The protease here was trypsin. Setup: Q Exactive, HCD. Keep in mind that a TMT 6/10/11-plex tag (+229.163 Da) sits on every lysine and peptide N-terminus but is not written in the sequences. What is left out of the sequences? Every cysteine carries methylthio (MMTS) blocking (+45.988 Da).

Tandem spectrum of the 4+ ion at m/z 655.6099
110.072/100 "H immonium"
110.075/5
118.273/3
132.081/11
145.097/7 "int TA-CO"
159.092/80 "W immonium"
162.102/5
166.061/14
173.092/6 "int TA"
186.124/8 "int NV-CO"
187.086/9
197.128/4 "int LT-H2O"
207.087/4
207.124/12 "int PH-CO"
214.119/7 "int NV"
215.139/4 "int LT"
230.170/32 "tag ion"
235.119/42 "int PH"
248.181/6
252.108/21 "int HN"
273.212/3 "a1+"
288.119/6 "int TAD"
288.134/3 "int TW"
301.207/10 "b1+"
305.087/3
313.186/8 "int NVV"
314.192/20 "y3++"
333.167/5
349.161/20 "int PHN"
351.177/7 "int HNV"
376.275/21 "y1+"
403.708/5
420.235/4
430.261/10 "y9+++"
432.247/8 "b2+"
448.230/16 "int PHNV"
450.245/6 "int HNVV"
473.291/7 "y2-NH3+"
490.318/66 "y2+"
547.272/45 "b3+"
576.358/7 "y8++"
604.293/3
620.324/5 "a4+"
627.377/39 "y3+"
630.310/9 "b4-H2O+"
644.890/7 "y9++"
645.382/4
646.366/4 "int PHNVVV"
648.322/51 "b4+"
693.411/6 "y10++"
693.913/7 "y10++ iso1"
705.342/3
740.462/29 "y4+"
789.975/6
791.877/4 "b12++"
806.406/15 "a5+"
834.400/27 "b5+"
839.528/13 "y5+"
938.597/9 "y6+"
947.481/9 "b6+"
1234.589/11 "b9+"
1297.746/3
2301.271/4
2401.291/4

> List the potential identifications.
AMDTWLTADPHNVVVLHNK
Probability: 99%